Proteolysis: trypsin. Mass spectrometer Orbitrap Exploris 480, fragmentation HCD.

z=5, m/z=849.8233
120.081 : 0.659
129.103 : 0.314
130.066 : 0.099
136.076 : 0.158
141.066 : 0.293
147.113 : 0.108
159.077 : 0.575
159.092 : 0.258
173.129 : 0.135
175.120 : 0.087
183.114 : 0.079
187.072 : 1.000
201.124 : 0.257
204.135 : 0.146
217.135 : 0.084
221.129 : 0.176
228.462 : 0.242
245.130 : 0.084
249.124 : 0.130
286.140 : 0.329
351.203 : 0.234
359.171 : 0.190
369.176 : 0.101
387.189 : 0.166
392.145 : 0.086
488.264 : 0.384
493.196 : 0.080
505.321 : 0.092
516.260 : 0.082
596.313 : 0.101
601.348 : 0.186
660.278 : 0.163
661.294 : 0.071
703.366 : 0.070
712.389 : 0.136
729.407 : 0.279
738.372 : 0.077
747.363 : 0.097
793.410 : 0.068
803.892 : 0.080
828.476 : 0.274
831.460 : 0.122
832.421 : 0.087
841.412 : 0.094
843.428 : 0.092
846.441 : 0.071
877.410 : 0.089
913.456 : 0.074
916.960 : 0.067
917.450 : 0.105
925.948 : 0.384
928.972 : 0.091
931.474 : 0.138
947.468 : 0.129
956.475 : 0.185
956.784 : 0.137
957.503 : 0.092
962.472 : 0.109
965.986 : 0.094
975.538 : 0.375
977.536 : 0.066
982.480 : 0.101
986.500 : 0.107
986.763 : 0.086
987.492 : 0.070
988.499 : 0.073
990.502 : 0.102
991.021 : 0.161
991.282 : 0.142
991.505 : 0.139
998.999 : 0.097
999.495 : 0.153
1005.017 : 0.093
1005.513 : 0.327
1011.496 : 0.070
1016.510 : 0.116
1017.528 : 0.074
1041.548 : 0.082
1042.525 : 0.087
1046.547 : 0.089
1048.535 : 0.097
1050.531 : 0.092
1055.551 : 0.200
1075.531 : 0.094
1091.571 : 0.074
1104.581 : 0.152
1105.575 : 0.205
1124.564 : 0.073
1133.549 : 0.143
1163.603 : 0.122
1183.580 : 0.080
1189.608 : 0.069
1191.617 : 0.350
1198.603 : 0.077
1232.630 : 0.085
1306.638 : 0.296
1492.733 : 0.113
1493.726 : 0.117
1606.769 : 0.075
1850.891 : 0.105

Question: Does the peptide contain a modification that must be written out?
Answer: No, nothing to report.

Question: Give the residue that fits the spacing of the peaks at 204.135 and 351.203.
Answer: Measured gap 147.068 versus residue mass 147.068: a match to phenylalanine (F).

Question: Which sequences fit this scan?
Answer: GEVTFEDVKQVFGQTTIHQHIPFNWDSEFVQLHFGK
Assignment confidence: 99%

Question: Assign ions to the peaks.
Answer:
187.07  b2
120.08  imm. F
159.08  a2
488.26  y4
925.95  y15^2
975.54  y8
1191.62  y10
286.14  b3
129.10  y1-18
1306.64  y11
729.41  y6
828.48  y7
159.09  imm. W
201.12  y5^3
351.20  y3
1105.58  y9 isotope
359.17  internal PFN
601.35  y5
221.13  internal TF-28
387.19  b4
660.28  internal PFNWD
1104.58  y9
204.14  y2
1133.55  b10
931.47  b17-18^2
249.12  internal TF
1493.73  y12 isotope
1492.73  y12
147.11  y1
1850.89  y15
596.31  y10^2
982.48  y16^2
369.18  b4-18
392.15  internal FED
1232.63  b11
245.13  internal PF
217.14  internal PF-28
803.89  y13^2
493.20  internal TFED
1183.58  y19^2
1606.77  y13
988.50  b9-18 isotope
987.49  b9-18
1189.61  b21-17^2

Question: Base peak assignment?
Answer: mz=187.072; ion=b2; description=the first 2 residues (GE), charge 1+

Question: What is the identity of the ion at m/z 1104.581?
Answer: Ion y9 is the peak at m/z 1104.581: the last 9 residues (EFVQLHFGK), charge 1+.

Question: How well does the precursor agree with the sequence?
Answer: Calculated m/z: 849.8224; error: +1.1 ppm.

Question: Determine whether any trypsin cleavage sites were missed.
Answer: 1 missed: after K9.